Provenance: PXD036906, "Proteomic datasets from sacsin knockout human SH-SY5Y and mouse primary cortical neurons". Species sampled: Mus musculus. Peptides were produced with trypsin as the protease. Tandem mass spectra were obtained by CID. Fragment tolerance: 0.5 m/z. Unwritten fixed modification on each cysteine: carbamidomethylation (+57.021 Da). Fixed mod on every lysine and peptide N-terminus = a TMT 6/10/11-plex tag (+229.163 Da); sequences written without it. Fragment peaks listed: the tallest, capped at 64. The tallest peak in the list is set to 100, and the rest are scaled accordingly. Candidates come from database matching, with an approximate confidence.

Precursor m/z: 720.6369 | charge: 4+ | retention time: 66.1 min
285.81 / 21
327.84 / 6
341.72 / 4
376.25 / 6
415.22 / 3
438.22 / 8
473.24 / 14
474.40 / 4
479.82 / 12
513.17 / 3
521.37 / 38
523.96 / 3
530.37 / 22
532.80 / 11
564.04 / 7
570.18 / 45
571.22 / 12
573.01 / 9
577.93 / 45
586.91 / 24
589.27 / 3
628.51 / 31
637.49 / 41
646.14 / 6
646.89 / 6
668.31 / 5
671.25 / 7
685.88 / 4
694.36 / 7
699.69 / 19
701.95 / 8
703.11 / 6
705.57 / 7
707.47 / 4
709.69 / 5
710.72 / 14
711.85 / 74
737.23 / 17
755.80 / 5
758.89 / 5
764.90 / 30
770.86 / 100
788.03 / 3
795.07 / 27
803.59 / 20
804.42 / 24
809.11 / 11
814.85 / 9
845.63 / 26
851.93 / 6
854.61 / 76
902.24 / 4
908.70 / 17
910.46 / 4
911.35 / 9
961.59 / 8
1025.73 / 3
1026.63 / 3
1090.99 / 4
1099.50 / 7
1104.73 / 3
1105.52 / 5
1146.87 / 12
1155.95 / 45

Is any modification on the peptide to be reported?
No.

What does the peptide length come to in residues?
Peptide length = 20 residues.

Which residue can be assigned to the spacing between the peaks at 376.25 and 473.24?
They sit 96.99 apart, and that matches proline (P) (residue mass 97.05).

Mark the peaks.
y_1 376.25, y_2 473.24, y_3++ 285.81, y_7++ 532.80, y_10++ 710.72, y_11++ 804.42, y_12++ 854.61, y_13++ 911.35, y_14++ 961.59, y_16++ 1099.50, y_18+++ 814.85, b_2 438.22, b_4++ 341.72, b_5++ 415.22, b_6++ 479.82, b_8++ 586.91, b_9++ 637.49, b_12++ 851.93, b_13++ 908.70, b_16+++ 737.23, b_17++ 1155.95, b_17+++ 770.86, y_10-H2O++ 701.95, y_12-H2O++ 845.63, b_17-H2O++ 1146.87, y_3 or y_12+++ 570.18, b_11++ or y_11-H2O++ 795.07, y_2 13C 474.40

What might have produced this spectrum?
AHPFFETITWENLHQQTPPK
Probability: 99%

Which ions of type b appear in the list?
b2, b4, b5, b6, b8, b9, b12, b13, b16 and b17.

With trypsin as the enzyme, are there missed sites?
None were missed.

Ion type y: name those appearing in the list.
y1, y2, y3, y7, y10, y11, y12, y13, y14, y16 and y18.